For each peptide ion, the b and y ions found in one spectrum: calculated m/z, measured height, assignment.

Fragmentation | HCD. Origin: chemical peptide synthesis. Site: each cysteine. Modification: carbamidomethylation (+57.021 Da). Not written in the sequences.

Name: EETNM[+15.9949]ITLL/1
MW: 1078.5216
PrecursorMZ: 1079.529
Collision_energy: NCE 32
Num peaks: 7
245.186 6 y2
259.092 15 b2
360.140 12 b3
621.218 100 b5
734.303 19 b6
835.350 19 b7
948.434 6 b8

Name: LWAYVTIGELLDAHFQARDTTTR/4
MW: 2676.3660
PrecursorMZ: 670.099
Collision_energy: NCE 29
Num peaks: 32
175.119 4 y1
300.171 50 b2
371.208 18 b3
435.222 11 y11³⁺
474.746 2 y8²⁺
478.262 6 y4
511.259 3 y13³⁺
534.271 4 b4
548.281 5 y9²⁺
548.953 3 y14³⁺
610.975 11 y16³⁺
616.810 5 y10²⁺
633.340 4 b5
648.669 12 y17³⁺
652.329 24 y11²⁺
682.352 19 y18³⁺
709.842 24 y12²⁺
715.375 12 y19³⁺
734.387 3 b6
766.384 30 y13²⁺
769.729 5 y20³⁺
793.408 5 y21³⁺
822.926 21 y14²⁺
847.471 3 b7
855.435 2 y22³⁺
887.448 14 y15²⁺
904.493 2 b8
915.958 100 y16²⁺
972.500 26 y17²⁺
1023.024 43 y18²⁺
1072.558 9 y19²⁺
1154.090 2 y20²⁺

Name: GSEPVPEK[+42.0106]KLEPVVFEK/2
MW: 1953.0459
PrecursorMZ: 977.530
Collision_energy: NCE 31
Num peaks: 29
145.061 3 b2
147.113 9 y1
274.103 4 b3
276.155 9 y2
371.156 14 b4
423.224 29 y3
470.225 10 b5
522.292 13 y4
629.874 11 y10²⁺
694.395 3 y11²⁺
718.413 33 y6
742.922 100 y12²⁺
766.422 1 b14²⁺
792.456 1 y13²⁺
840.982 16 y14²⁺
847.456 9 y7
905.503 1 y15²⁺
960.540 14 y8
1088.635 11 y9
1107.604 3 b10
1236.647 11 b11
1258.741 11 y10
1387.783 4 y11
1432.768 4 b13
1484.836 51 y12
1531.837 4 b14
1583.904 2 y13
1678.905 1 b15
1680.957 3 y14

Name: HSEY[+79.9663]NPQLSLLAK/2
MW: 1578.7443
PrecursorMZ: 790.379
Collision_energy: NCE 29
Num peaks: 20
147.113 85 y1
218.150 100 y2
225.098 47 b2
331.234 73 y3
444.318 39 y4
468.666 57 b7²⁺
525.208 40 b8²⁺
531.350 43 y5
568.724 14 b9²⁺
597.170 9 b4
711.213 57 b5
869.545 45 y8
936.325 26 b7
1049.409 29 b8
1136.441 12 b9
1226.618 11 y10
1249.525 10 b10
1355.661 34 y11
1362.609 24 b11
1442.693 60 y12

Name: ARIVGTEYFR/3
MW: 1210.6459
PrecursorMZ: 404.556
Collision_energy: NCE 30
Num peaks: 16
175.119 45 y1
228.146 6 b2
243.129 9 y3²⁺
322.187 64 y2
341.230 9 b3
364.208 3 b7²⁺
440.298 6 b4
485.251 100 y3
497.319 24 b5
519.274 6 b9²⁺
598.367 24 b6
614.293 52 y4
715.341 6 y5
727.410 21 b7
772.362 9 y6
871.431 9 y7

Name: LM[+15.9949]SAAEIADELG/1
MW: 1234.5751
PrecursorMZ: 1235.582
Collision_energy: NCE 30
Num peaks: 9
261.127 49 b2
348.159 29 b3
419.196 31 b4
490.233 36 b5
619.276 100 b6
732.360 46 b7
803.397 15 b8
918.424 23 b9
1047.466 22 b10

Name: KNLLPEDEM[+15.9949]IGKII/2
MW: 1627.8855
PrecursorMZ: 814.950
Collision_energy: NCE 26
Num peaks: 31
132.102 1 y1
243.145 12 b2
245.186 9 y2
356.229 21 b3
373.281 6 y3
430.302 11 y4
469.313 100 b4
543.386 2 y5
543.760 2 b9²⁺
566.366 2 b5
580.797 2 y10²⁺
628.813 1 b11²⁺
637.339 1 y11²⁺
690.422 2 y6
692.861 15 b12²⁺
695.409 5 b6
749.403 87 b13²⁺
750.903 1 y13²⁺
810.436 11 b7
819.464 9 y7
934.491 3 y8
939.478 4 b8
1063.534 2 y9
1086.514 7 b9
1160.587 80 y10
1199.598 12 b10
1256.619 11 b11
1273.671 7 y11
1384.714 2 b12
1386.755 4 y12
1500.798 2 y13